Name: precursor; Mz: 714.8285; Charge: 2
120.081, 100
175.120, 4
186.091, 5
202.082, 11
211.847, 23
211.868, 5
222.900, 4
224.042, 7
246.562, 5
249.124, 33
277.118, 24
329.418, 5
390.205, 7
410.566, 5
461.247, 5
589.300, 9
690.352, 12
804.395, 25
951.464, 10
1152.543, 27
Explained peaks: 175.120 y1; 390.205 y3; 461.247 y4; 589.300 y5; 690.352 y6; 804.395 y7; 951.464 y8; 1152.543 y10; 277.118 b2; 249.124 a2; 202.082 int. SN; 120.081 imm(F)
Candidate peptides: {"FESNFNTQATNR": "confident, 99%"}
Mods: none | Chemical formula: C60H89N19O22 | Mass error: -0.4 ppm | Cleavages seen: 8 of 11 | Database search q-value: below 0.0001 | Protein match: Lysozyme C (LYZ, P00698) | Precursor neutral mass: 1427.642 Da | Order not fixed by the main ion series: F1-E2, S3-N4, T10-N11

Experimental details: The sample was obtained from Bacillus subtilis subsp. subtilis str. 168. Sample conditions: strain: 168. Digest: trypsin. Instrument used: Q Exactive.